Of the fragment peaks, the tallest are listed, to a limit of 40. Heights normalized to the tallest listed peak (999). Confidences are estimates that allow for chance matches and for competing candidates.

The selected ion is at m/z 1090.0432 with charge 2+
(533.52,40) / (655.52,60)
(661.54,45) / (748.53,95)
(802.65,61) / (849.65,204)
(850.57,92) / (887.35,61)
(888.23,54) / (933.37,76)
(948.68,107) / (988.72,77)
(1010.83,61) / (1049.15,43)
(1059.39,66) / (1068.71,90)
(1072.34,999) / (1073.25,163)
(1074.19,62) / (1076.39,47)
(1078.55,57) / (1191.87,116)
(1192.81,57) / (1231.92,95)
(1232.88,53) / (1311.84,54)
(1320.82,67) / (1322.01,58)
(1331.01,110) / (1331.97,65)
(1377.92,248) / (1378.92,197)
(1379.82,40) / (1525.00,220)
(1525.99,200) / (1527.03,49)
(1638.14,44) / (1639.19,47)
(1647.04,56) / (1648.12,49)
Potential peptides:
#1 VAEELIFGENEVTSGAASDIK (99%)
Theoretical neutral mass: 2178.0692 Da; Observed mass: 2178.072 Da; Residues the ladder does not order: V1-L5, N10-E11, G15-A16, A17-K21
Marked peaks:
  1377.92 y14
  1525.00 y15
  849.65 y9
  1525.99 y15 M+1
  1378.92 y14 M+1
  1191.87 y12
  1331.01 b12
  948.68 y10
  1231.92 b11
  748.53 y8
  850.57 y9 M+1
  988.72 b9
  1320.82 y13
  1331.97 b12 M+1
  802.65 b7
  655.52 b6
  1322.01 y13 M+1
  1192.81 y12 M+1
  1647.04 b16
  1232.88 b11 M+1
  1648.12 b16 M+1
  1639.19 y16 M+1
  661.54 y7
  1638.14 y16
  533.52 y5

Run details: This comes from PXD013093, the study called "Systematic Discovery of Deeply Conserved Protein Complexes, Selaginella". The specimen is from Selaginella moellendorffii. Proteins were digested with trypsin. Instrument | Orbitrap Fusion Lumos. Fragment tolerance: 0.5 m/z.